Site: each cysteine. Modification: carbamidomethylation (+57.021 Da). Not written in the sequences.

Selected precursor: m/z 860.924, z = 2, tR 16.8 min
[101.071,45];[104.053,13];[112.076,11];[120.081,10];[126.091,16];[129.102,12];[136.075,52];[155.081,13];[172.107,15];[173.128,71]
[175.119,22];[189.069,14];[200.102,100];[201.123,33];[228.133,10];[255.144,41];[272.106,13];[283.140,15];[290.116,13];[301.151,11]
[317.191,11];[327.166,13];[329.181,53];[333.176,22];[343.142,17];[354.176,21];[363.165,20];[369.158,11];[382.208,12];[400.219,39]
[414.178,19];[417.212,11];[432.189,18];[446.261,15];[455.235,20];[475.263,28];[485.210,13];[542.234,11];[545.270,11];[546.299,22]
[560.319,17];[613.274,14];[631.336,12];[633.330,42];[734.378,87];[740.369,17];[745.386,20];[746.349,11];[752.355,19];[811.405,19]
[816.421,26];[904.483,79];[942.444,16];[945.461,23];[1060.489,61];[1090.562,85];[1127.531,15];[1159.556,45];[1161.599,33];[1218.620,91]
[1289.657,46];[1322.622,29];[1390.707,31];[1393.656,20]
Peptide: AAGMTAGAWK[Acetyl]TSAGTAAR
ID confidence: 99%
Next best: none in contention
Monoisotopic mass: 1719.8363 Da
Bond coverage: 13 of 17
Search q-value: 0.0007
Protein match: tRNA/rRNA methyltransferase (SCO4236, Q9L0Q5)
Protein positions: 201-218
Observed mass: 1719.833 Da
Stretches of unproven order: A1-G3, G14-T15
Annotation:
175.119	y1
317.191	y3
475.263	y5
546.299	y6
633.330	y7
734.378	y8
904.483	y9
1090.562	y10
1161.599	y11
1218.620	y12
1289.657	y13
1390.707	y14
200.102	b3
432.189	b5
414.178	b5-18
542.234	b7-18
613.274	b8-18
172.107	a3
189.069	int(GM)
272.106	int(GMT-18)
290.116	int(GMT)
301.151	int(TAGA)
545.270	int(WK[Acetyl]TS)
104.053	M immonium
126.091	K(ac)-17 immonium

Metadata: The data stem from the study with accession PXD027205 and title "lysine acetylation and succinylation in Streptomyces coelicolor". Biological source: Streptomyces coelicolor. Sample details: strain: M145; material: mycelium cells; medium: TSB with 50 mM glucose; time: log phase, 2 days. The enzyme used for digestion was trypsin. Fragmentation: HCD; instrument: Q Exactive HF-X.